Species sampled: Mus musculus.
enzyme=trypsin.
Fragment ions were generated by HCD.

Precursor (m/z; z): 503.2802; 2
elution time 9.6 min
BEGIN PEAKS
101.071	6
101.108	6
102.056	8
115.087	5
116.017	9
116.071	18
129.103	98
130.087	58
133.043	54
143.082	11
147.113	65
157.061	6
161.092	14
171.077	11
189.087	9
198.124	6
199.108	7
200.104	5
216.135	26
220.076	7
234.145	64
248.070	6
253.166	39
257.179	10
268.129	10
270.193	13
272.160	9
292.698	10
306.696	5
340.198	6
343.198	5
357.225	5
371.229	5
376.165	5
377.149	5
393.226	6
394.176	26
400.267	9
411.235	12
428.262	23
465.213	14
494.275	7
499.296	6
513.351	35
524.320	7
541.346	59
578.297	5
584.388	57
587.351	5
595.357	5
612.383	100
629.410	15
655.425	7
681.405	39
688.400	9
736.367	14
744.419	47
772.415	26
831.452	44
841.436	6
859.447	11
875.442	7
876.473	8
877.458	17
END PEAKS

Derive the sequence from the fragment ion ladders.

The 2+ precursor ion, m/z 503.2802, has neutral mass 1004.546 Da.

y series from the C-terminal end, starting value H2O + H+ (19.018):
y1 147.113: +128.095 = K
y2 234.145: +87.032 = S
y3 394.176: +160.031 = C(+57.02)
y4 465.213: +71.037 = A
y5 578.297: +113.084 = L/I
y7 736.367: +158.070 = a gap consistent with A + S, or G + T
MH+ minus the last y ion: 269.19 = a gap consistent with L/I + R

b ions, from the N-terminus, starting at a proton (1.007):
b2 270.193: +269.186 = a gap consistent with L/I + R
b3 357.225: +87.032 = S
b4 428.262: +71.037 = A
b5 541.346: +113.084 = L/I
b6 612.383: +71.037 = A
b7 772.415: +160.032 = C(+57.02)
b8 859.447: +87.032 = S
From the final b ion to the full peptide (MH+, water subtracted): 128.10 = K

So far the sequence reads [gap 269.186]SALAC[Carbamidomethyl]SK, with masses in place of the unread parts. Mass does not tell L from I, so L stands for either.

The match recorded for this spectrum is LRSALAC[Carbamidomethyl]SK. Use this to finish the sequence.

- LR: calculated 269.185, observed 269.186
The peptide's calculated mass is 1004.544 Da.

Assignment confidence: 99%
Explained peaks:
- 101.11: K immonium
- 129.10: y1-H2O
- 130.09: y1-NH3
- 133.04: C(cam) immonium
- 147.11: y1
- 216.14: y2-H2O
- 220.08: int(C[Carbamidomethyl]S-CO)
- 234.15: y2
- 248.07: int(C[Carbamidomethyl]S)
- 253.17: b2-NH3
- 270.19: b2
- 272.16: int(SAL)
- 306.70: b6^2+
- 340.20: b3-NH3
- 343.20: int(SALA)
- 357.23: b3
- 376.17: y3-H2O
- 377.15: y3-NH3
- 394.18: y3
- 400.27: a4
- 411.24: b4-NH3
- 428.26: b4
- 465.21: y4
- 494.28: prec-H2O^2+
- 513.35: a5
- 524.32: b5-NH3
- 541.35: b5
- 578.30: y5
- 584.39: a6
- 595.36: b6-NH3
- 612.38: b6
- 736.37: y7
- 744.42: a7
- 772.42: b7
- 831.45: a8
- 841.44: b8-H2O
- 859.45: b8
- 875.44: y8-NH3